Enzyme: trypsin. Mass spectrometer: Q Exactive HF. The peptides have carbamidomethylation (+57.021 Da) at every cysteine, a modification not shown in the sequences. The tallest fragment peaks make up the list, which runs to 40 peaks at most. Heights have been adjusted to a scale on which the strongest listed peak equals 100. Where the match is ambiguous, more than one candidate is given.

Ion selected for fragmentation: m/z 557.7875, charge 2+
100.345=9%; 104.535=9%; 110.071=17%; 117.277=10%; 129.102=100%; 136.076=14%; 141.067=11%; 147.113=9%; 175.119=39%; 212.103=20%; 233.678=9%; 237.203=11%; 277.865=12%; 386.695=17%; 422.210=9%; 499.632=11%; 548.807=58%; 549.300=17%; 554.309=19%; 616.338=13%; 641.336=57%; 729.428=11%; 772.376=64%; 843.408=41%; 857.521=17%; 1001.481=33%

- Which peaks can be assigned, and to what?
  [(175.119, "y1 +R"), (554.309, "y4 +HEI"), (641.336, "y5 +S"), (772.376, "y6 +M"), (386.695, "y6++"), (843.408, "y7 +A"), (422.210, "y7++"), (1001.481, "y9 +GT"), (110.071, "H immonium")]

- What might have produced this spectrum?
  {"LGTAMSHEIR": "99%"}

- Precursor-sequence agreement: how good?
  Against the calculated m/z of 557.7873, the error is +0.3 ppm.

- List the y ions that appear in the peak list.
  y1, y4, y5, y6, y7 and y9.